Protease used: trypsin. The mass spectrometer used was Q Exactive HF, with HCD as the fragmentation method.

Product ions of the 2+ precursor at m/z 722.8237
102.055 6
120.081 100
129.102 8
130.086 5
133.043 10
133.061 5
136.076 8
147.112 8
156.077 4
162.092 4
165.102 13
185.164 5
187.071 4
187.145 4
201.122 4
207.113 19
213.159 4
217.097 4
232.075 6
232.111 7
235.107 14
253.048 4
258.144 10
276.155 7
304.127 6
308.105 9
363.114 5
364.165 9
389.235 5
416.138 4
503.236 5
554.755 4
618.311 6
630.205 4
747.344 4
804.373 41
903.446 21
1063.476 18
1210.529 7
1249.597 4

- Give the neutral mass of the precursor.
  Taking the proton mass 1.00728 off the m/z and then multiplying by 2 gives 1443.633 Da.

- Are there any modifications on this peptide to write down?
  Yes. Modification entry: carbamidomethylation on C4.

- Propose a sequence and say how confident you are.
  1. FSFC(cam)VGENDIEK - very strong

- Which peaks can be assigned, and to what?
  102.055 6 immonium E
120.081 100 immonium F
129.102 8 y1-H2O
130.086 5 y1-NH3
133.043 10 immonium C(cam)
133.061 5 ?
136.076 8 ?
147.112 8 y1
156.077 4 ?
162.092 4 ?
165.102 13 ?
185.164 5 ?
187.071 4 int(GE)
187.145 4 ?
201.122 4 ?
207.113 19 a2
213.159 4 ?
217.097 4 b2-H2O
232.075 6 ?
232.111 7 ?
235.107 14 b2
253.048 4 ?
258.144 10 y2-H2O
276.155 7 y2
304.127 6 ?
308.105 9 int(FC(cam))
363.114 5 ?
364.165 9 b3-H2O
389.235 5 y3
416.138 4 int(GEND)
503.236 5 ?
554.755 4 ?
618.311 6 y5
630.205 4 ?
747.344 4 y6
804.373 41 y7
903.446 21 y8
1063.476 18 y9
1210.529 7 y10
1249.597 4 ?